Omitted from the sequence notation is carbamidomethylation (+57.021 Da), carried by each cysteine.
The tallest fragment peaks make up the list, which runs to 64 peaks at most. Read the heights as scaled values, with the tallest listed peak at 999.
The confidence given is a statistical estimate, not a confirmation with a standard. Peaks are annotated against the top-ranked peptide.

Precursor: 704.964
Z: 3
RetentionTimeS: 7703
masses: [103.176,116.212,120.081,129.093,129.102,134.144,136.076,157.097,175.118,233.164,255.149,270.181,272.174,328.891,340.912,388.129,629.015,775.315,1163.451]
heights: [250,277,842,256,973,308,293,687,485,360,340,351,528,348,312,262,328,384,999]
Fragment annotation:
y(1) +R	175.118
y(6)	775.315
y(9) +LCD	1163.451
b(2) +GV	157.097
b(3) +L	270.181
a(2)	129.102
immonium F	120.081
Potential peptides:
1. GVLFDM[Oxidation]DGVLCDSEHCSR: 90%
Mods: oxidation on M6
Molecular formula: C85H133N25O32S3
Calculated mass: 2111.8711 Da
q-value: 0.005
Order taken from the database: G1-V2, F4-V9, L10-D12, S13-S17

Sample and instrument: Taxon: Physcomitrium patens. Experimental condition: material: protonema; treatment: low light; mixed genotypes: wild type background (plastid roGFP2 sensor line) and gr1 knockout. The protease used was trypsin. Instrument used: Q Exactive. Fragmentation used: HCD.